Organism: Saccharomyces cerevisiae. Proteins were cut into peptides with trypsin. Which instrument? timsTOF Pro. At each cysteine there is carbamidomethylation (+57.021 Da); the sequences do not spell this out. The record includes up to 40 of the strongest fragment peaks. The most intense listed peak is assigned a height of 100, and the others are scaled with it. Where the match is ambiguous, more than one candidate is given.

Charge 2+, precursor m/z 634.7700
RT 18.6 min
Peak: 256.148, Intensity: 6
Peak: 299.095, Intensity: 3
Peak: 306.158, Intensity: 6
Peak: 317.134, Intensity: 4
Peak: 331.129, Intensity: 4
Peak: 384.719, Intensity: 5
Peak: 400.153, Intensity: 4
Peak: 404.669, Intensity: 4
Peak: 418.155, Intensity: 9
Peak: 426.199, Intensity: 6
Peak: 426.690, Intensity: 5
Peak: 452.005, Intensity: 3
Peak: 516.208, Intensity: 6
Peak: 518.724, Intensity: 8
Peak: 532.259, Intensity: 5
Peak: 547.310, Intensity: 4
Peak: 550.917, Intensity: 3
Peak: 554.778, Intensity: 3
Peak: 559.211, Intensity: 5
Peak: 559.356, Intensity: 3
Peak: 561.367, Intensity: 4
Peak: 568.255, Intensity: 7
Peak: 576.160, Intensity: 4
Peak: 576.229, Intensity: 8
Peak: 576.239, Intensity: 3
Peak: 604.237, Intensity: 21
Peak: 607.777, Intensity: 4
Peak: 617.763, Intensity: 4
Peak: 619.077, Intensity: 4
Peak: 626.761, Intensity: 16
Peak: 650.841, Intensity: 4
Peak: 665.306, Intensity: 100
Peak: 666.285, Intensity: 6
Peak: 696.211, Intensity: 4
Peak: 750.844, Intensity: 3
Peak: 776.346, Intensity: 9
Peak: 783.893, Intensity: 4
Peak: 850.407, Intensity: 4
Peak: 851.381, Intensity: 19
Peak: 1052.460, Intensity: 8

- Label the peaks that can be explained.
  665.31 y5
604.24 b5
851.38 y6
418.16 b4
1052.46 y8
568.26 y4
306.16 y2
426.20 y6++
400.15 b4-H2O
576.24 a5

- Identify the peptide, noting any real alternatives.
  TDSNWPDFMR (confidence 0.99)